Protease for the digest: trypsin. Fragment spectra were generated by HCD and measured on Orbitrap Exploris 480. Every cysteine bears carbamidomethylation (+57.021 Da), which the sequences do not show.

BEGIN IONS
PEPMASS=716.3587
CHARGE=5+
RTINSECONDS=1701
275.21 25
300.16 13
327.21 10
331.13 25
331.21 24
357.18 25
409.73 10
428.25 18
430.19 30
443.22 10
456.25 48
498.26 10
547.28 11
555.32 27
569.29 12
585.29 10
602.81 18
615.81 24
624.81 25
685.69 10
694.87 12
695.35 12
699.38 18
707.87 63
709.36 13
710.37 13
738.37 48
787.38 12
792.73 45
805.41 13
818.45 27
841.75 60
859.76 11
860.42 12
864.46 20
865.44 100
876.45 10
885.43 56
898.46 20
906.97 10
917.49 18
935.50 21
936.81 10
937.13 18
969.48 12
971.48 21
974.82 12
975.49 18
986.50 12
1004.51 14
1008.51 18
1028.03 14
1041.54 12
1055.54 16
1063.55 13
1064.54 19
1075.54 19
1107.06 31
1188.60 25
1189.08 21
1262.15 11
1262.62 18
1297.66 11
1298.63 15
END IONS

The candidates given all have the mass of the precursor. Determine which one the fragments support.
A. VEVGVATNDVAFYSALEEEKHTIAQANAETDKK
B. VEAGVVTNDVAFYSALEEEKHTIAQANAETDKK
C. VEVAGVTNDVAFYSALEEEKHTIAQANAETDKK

The answer is B.

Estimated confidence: 0.99
Identified fragments: 275.21 y2+; 300.16 b3+; 327.21 internal AGVV; 331.13 internal TND; 357.18 b4+; 428.25 a5+; 430.19 internal VTND; 456.25 b5+; 555.32 b6+; 685.69 y18+++; 709.36 y19+++; 738.37 y20+++; 792.73 y21+++; 805.41 y7+; 841.75 y22+++; 865.44 y23+++; 876.45 y8+; 885.43 b9+; 898.46 y24+++; 906.97 y16++; 936.81 y25+++; 971.48 y17++; 974.82 y26+++; 986.50 y9-H2O+; 1004.51 y9+; 1008.51 y27+++; 1028.03 y18++; 1055.54 b11+; 1063.55 y19++; 1075.54 y10+; 1107.06 y20++; 1188.60 y11+; 1262.15 y22++; 1297.66 y23++